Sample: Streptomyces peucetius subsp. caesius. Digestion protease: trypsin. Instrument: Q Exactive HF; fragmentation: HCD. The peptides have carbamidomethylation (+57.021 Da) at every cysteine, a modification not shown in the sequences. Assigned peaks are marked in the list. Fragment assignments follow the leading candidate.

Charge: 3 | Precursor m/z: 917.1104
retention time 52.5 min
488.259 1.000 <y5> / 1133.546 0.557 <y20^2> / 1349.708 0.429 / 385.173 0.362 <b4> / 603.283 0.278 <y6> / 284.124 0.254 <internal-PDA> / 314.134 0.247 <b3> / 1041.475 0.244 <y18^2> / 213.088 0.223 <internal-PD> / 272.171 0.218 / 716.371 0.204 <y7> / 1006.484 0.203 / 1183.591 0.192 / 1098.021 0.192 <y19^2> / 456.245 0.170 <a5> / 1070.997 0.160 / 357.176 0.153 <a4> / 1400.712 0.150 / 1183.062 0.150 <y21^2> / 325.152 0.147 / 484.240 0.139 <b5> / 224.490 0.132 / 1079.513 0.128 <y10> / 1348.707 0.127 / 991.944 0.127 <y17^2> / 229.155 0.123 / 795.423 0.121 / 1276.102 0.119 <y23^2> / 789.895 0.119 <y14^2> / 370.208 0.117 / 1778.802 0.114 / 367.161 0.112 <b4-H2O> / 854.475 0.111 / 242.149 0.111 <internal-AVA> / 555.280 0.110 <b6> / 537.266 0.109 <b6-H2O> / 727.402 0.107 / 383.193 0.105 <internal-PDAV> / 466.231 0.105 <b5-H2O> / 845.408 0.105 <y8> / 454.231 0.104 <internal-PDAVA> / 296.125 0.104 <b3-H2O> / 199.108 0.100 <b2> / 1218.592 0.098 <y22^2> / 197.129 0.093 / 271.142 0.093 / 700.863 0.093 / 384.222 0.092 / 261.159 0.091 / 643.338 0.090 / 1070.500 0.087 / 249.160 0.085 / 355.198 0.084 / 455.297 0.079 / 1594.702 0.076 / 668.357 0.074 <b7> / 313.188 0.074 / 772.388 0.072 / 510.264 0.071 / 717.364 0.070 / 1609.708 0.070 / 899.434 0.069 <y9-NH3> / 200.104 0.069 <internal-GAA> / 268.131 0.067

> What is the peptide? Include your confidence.
TPDAVALVCEDRELTYAELN(deam)GAANR, probability 99%

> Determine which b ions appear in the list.
b2, b3, b4, b5, b6 and b7.

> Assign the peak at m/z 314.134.
m/z 314.134 is identified as b3, representing the first 3 residues (TPD), charge 1+.

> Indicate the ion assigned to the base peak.
The ion y5 gives the peak at m/z 488.259; it corresponds to the last 5 residues (GAANR), charge 1+.